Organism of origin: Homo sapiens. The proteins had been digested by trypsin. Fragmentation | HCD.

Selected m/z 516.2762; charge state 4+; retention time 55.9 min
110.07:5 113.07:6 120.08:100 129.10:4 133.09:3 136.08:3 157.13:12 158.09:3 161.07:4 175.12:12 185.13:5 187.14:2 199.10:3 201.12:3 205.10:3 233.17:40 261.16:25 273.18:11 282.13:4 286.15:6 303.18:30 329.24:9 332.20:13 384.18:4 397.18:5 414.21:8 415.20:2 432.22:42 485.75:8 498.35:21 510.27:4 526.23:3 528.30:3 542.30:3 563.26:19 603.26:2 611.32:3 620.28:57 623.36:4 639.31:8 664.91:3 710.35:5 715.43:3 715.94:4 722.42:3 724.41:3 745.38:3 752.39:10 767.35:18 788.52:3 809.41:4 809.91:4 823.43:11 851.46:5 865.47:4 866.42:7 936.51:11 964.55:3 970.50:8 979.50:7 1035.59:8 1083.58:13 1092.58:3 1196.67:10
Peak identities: immonium H (110.07); immonium F (120.08); int(LA-CO) (157.13); y1-NH3 (158.09); y1 (175.12); int(LA) (185.13); int(FG) (205.10); a2 (233.17); b2 (261.16); y4^2+ (282.13); y2-NH3 (286.15); y2 (303.18); b3 (332.20); y6^2+ (384.18); int(ASTH) (397.18); y3-H2O (414.21); y3 (432.22); b9^2+ (485.75); b10^2+ (542.30); y4 (563.26); y5 (620.28); y6 (767.35); y14^2+ (809.41); y14^2+ 13C (809.91); y7 (866.42); b9 (970.50); y8 (979.50); b10 (1083.58); y9 (1092.58); b11 (1196.67)
Putative peptide: FLALEASTHLLVFGMEQR
Probability correct: 0.99
Monoisotopic mass: 2061.0717 Da; Cleavages seen: 12 of 17; Protein's organism: Homo sapiens; Residues whose order the peaks leave open: F1-L2, E5-H9